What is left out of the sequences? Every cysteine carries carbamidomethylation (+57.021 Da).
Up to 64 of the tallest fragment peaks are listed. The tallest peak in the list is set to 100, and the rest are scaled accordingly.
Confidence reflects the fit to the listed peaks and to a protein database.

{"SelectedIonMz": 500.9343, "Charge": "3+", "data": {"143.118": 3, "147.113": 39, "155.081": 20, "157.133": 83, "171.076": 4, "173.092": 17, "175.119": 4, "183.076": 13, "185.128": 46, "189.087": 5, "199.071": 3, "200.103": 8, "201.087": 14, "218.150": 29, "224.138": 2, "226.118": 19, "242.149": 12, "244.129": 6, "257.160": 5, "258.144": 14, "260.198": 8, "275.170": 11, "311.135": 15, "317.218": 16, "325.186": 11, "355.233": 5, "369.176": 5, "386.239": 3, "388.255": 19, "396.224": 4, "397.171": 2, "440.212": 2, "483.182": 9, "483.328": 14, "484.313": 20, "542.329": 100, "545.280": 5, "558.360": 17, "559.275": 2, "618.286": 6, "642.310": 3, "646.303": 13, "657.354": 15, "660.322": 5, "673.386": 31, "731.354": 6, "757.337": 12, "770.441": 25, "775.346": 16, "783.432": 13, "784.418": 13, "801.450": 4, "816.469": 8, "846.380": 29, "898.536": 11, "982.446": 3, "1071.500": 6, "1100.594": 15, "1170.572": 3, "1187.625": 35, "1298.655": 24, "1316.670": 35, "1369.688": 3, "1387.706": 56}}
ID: LAESSDKIDPQVAK (0.99)
Mods: none
Molecular formula: C64H109N17O24
Monoisotopic mass: 1499.7831 Da
Precursor mass error: -1.4 ppm
Cleavages seen: 11 of 13
Organism: Caenorhabditis elegans
Measured neutral mass: 1499.781 Da
Order not shown by the fragments: S5-D6, P10-Q11
Annotation:
  147.113 y1
  157.133 a2
  173.092 internal AE-CO
  183.076 internal AE-H2O
  185.128 b2
  201.087 internal AE
  218.150 y2
  226.118 internal PQ
  244.129 internal DK
  317.218 y3
  325.186 internal PQV
  396.224 internal PQVA
  440.212 internal DPQV
  542.329 y5
  657.354 y6
  731.354 b7
  770.441 y7
  898.536 y8
  1100.594 y10
  1187.625 y11
  1298.655 y12-H2O
  1316.670 y12
  1369.688 y13-H2O
  1387.706 y13

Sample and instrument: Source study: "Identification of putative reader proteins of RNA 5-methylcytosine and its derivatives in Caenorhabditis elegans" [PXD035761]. Organism: Caenorhabditis elegans. Sample conditions: material: whole worm lysate, RNA bait pulldown; time: gravid adult; medium: NGM plates with E. coli HB101. Cleavage enzyme: trypsin. Instrument: Q Exactive. Where isotope peaks gave a fragment's charge, it was converted to its singly charged m/z.